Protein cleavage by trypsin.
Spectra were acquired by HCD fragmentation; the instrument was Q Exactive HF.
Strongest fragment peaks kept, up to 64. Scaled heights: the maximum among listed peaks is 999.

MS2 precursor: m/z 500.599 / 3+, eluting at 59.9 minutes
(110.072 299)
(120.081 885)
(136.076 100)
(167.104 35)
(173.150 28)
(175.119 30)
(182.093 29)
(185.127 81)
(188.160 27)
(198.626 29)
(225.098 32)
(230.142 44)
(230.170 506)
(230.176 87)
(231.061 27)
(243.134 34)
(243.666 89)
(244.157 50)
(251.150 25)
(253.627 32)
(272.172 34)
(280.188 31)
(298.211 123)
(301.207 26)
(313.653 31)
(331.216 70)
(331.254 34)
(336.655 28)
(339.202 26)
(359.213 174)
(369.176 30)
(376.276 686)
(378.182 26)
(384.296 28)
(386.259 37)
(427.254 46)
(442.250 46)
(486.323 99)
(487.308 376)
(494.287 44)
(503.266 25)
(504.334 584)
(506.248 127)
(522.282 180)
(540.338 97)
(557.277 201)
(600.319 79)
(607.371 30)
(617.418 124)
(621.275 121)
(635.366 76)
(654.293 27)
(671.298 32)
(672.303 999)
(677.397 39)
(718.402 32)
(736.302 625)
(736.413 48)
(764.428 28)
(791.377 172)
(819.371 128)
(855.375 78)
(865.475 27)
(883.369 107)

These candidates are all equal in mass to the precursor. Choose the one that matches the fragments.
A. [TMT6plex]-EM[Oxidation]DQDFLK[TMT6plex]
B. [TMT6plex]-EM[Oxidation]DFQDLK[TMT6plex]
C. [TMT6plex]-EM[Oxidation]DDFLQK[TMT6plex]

C.

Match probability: 99%
Peak assignments:
imm. F: 120.08
intact tag: 230.17
DD internal: 231.06
y2-NH3 2+: 244.16
a1: 331.22
b1: 359.21
y1: 376.28
b2-CH4SO: 442.25
y2-H2O: 486.32
y2-NH3: 487.31
y2: 504.33
b2: 506.25
b3-CH4SO: 557.28
y3: 617.42
b3: 621.28
b4-CH4SO: 672.30
b4: 736.30
b5-CH4SO: 819.37
a5: 855.38
b5: 883.37